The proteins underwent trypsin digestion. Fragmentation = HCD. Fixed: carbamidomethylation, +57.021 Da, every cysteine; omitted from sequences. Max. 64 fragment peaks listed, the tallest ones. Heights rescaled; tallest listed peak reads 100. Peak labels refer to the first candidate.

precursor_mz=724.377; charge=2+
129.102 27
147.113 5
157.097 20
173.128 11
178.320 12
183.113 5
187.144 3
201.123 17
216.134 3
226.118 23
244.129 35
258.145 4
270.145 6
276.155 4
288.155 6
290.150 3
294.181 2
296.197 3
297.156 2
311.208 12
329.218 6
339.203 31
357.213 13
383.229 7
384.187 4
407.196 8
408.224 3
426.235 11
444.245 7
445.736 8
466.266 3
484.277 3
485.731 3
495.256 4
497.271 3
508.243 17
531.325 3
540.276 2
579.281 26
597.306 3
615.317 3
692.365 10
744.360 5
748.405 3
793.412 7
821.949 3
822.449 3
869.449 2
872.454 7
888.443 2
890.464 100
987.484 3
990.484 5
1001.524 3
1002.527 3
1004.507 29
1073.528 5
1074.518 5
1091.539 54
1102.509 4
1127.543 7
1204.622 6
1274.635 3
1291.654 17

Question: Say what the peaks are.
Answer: 147.11: y1 +K | 276.16: y2 +E | 407.20: y3 +M | 508.24: y4 +T | 579.28: y5 +A | 692.37: y6 +I | 793.41: y7 +T | 890.46: y8 +P | 445.74: y8 2+ | 1004.51: y9 +N | 1091.54: y10 +S | 1204.62: y11 +L | 1291.65: y12 +S | 157.10: b1 +(carb)-L | 244.13: b2 +S | 357.21: b3 +L | 444.25: b4 +S | 258.15: y2-H2O | 872.45: y8-H2O | 987.48: y9-NH3 | 1073.53: y10-H2O | 1074.52: y10-NH3 | 1274.64: y12-NH3 | 226.12: b2-H2O | 339.20: b3-H2O | 426.24: b4-H2O | 540.28: b5-H2O | 129.10: a1 | 216.13: a2 | 329.22: a3 | 173.13: int. SL-CO | 183.11: int. SL-H2O | 201.12: int. SL | 270.15: int. SLS-H2O | 288.16: int. SLS | 383.23: int. PTIA | 484.28: int. PTIAT | 615.32: int. PTIATM

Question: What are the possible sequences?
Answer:
1. (carb)-LSLSNPTIATMEK (85%)
2. something else (15%)